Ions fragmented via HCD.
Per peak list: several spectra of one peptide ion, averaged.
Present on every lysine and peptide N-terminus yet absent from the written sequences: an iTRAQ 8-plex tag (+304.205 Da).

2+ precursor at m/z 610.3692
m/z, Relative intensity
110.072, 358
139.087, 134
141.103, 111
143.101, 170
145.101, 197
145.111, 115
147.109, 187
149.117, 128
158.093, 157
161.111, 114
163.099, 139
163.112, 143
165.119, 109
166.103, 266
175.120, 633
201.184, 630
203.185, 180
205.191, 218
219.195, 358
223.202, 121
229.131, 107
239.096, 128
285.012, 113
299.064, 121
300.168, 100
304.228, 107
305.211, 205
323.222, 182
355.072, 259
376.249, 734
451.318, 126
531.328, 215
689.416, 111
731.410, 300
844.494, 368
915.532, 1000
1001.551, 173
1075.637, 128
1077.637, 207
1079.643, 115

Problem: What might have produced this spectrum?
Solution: AIAETLAAR (prob. 0.99)

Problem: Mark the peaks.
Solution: y1 +R (175.120), y5 (531.328), y7 +AE (731.410), y8 +I (844.494), b1 +A (376.249), b4 +IAE (689.416), y1-NH3 (158.093), y2-NH3 (229.131), y3-NH3 (300.168), cleaved tag (305.211)

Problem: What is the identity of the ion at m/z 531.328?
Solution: m/z 531.328 is assigned as y5, that is, the last 5 residues (TLAAR), charge 1+.

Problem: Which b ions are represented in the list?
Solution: b1 and b4.